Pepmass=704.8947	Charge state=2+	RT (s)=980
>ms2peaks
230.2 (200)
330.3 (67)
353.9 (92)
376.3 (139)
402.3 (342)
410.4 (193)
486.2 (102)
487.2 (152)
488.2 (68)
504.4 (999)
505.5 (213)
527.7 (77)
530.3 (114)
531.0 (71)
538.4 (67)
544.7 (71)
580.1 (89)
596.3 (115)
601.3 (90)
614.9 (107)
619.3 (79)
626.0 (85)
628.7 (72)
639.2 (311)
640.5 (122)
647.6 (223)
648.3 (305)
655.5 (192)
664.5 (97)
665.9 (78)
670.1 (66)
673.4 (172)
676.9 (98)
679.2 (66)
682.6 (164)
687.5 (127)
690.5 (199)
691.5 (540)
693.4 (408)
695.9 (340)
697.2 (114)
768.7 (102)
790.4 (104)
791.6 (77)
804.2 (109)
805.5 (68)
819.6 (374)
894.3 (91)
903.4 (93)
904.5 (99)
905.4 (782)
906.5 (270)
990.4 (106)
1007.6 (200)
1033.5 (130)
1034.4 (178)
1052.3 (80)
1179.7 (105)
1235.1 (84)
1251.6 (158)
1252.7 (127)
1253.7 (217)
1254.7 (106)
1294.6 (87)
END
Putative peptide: [TMT6plex]-GDQLFDQK[TMT6plex] 95%
Modifications: a TMT 6/10/11-plex tag on the N-terminus and a TMT 6/10/11-plex tag on K8 | Chemical formula: C57[13C]8H103N13[15N]2O19 | Intensity explained: 37% | Backbone bonds with an ion: 5 of 7 | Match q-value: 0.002 | Protein match: Transcription termination factor 2 (TTF2, Q9UNY4) | Residues: 159-166 | Protein's organism: Homo sapiens | Measured neutral mass: 1407.775 Da | Order taken from the database: G1-D2, L4-F5
Annotated peaks:
504.4  y2
905.4  b6
402.3  b2
695.9  p-H2O(2+)
906.5  b6 isotope
505.5  y2 isotope
1007.6  y6
487.2  y2-NH3
376.3  y1
1033.5  b7
530.3  b3
790.4  b5
601.3  y3-H2O
619.3  y3
488.2  y2-NH3 isotope

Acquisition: Biological source: Homo sapiens. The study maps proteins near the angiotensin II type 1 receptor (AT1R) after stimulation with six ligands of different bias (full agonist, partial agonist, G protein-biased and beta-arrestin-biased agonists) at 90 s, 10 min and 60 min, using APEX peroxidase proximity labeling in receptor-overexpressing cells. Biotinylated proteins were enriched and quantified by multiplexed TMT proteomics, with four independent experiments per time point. Doxycycline-induced AT1R-APEX cells, biotin-phenol/H2O2 labeling, TCA precipitation, streptavidin enrichment, LysC/trypsin on-bead digestion, SL-TMT labeling and pooling, Sep-Pak C18; Orbitrap Fusion / Fusion Lumos LC-MS/MS. Protein cleavage by trypsin. Fragment ions were generated by CID. The fragment scans are low resolution (about ±0.5 m/z).